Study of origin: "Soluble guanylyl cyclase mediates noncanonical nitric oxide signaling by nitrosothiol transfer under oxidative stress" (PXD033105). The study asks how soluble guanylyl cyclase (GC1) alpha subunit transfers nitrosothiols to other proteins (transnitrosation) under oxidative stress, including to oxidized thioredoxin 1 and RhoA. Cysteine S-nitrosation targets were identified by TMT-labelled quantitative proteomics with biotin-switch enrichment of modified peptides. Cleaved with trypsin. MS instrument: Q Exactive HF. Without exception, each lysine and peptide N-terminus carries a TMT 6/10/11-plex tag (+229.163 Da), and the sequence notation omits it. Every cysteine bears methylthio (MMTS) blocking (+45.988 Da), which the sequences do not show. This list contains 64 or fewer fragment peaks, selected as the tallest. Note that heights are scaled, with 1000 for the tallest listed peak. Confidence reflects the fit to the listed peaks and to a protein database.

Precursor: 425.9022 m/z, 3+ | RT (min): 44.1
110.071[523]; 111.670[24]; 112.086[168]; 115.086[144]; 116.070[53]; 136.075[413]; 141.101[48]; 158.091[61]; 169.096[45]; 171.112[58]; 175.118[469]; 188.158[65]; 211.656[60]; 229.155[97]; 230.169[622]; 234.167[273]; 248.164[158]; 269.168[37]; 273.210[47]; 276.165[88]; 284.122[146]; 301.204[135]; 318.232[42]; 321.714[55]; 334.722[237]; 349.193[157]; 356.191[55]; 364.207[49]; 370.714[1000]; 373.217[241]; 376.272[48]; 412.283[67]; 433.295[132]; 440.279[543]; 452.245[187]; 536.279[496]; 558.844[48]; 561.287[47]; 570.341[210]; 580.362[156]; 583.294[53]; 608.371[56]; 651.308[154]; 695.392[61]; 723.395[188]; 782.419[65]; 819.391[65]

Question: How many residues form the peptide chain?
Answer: Number of residues: 9.

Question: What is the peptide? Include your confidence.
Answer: ARPADYPTR, 99%

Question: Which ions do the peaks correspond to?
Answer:
112.09,R-NH3 immonium
136.08,Y immonium
141.10,int PA-CO
158.09,y1-NH3
169.10,int PA
175.12,y1
229.16,b2(2+)
230.17,intact tag
269.17,b3-NH3(2+)
273.21,a1
276.17,y2
284.12,int PAD
301.20,b1
356.19,y3-NH3
370.71,b5(2+)
373.22,y3
440.28,b2-NH3
452.25,b6(2+)
536.28,y4
608.37,b4-NH3
651.31,y5
723.40,b5-NH3
819.39,y7

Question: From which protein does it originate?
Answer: Choline/ethanolamine kinase (Chkb, O54783, Rattus norvegicus), residues 298 to 306.